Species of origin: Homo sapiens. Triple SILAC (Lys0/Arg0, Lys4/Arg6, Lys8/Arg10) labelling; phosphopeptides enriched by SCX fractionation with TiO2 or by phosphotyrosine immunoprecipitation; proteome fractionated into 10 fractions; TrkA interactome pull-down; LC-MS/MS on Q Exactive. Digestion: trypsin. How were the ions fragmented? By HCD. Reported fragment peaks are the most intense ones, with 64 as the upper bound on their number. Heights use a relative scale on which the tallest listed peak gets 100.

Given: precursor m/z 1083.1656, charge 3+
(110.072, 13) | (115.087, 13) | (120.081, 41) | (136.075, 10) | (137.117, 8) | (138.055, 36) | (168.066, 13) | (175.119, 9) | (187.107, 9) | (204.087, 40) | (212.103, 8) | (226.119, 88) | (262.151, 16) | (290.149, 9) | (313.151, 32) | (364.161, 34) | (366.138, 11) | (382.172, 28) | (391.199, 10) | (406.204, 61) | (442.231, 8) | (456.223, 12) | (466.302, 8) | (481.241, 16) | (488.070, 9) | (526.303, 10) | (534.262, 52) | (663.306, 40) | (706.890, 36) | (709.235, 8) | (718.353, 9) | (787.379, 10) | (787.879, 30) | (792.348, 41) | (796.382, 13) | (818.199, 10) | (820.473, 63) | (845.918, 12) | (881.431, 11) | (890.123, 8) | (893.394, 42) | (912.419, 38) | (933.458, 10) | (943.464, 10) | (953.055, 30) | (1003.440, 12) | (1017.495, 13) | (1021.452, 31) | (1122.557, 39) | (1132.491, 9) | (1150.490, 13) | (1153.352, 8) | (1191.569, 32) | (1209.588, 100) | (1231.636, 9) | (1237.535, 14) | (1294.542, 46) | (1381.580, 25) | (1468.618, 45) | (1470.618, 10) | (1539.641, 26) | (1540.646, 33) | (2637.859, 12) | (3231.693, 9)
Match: AAFTTPDHAPLSPQSSVASSGSEQTEEQGSSR isolated at M+1
Confidence in the match: 0.90
Formula: C133H208N40O55
Calculated monoisotopic mass: 3245.4709 Da
Explained intensity: 64%
Cleavages seen: 19 of 31
Protein: Protein Smaug homolog 2 (SAMD4B, Q5PRF9)
Residues: 260-291
Taxon: Homo sapiens
Measured neutral mass: 3246.475 Da (M+1 peak)
Stretches of unproven order: A1-F3, T5-A9, P10-L11, P13-V17, G29-S30
Identified fragments: 175.12: y1, 262.15: y2, 406.20: y4, 534.26: y5, 663.31: y6, 792.35: y7, 893.39: y8, 1021.45: y9, 1150.49: y10, 1237.54: y11, 1294.54: y12, 1381.58: y13, 1468.62: y14, 1539.64: y15, 290.15: b3, 391.20: b4, 912.42: b9, 1122.56: b11, 1209.59: b12, 933.46: b19 2+, 1003.44: y9-H2O, 1132.49: y10-H2O, 1191.57: b12-H2O, 796.38: b16-NH3 2+, 881.43: b18-NH3 2+, 115.09: a2, 187.11: internal SV, 226.12: internal PQ, 313.15: internal SPQ, 110.07: imm(H), 120.08: imm(F), 1540.65: y15 13C